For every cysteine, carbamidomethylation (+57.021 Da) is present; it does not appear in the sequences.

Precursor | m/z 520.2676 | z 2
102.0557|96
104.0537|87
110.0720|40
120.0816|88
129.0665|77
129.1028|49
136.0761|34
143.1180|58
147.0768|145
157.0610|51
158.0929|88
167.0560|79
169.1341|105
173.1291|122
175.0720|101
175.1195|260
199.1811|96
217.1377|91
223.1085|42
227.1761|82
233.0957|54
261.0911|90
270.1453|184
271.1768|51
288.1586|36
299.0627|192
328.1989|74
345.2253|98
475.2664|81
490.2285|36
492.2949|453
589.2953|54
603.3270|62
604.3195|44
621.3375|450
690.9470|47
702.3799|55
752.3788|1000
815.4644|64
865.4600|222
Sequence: SSIMEFGLR
How sure: 99%
Monoisotopic mass: 1038.5168 Da
Matched intensity: 73%
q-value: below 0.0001
Residues whose order the peaks leave open: G7-L8
Identified fragments: 752.3788 = y6, 492.2949 = y4, 621.3375 = y5, 175.1195 = y1, 865.4600 = y7, 270.1453 = b3-H2O, 147.0768 = a2, 175.0720 = b2, 345.2253 = y3, 102.0557 = E immonium, 261.0911 = int. ME, 120.0816 = F immonium, 158.0929 = y1-NH3, 104.0537 = M immonium, 475.2664 = y4-NH3, 328.1989 = y3-NH3, 603.3270 = y5-H2O, 233.0957 = int. ME-CO, 271.1768 = y2-NH3, 157.0610 = b2-H2O, 288.1586 = b3

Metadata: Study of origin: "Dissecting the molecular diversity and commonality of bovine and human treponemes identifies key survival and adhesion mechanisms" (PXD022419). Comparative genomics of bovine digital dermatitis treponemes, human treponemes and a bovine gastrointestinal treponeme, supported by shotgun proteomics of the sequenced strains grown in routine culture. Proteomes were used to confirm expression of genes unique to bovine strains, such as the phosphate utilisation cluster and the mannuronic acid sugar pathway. Experimental condition: material: cell pellet. Digestion: trypsin. The measurements were made on Q Exactive.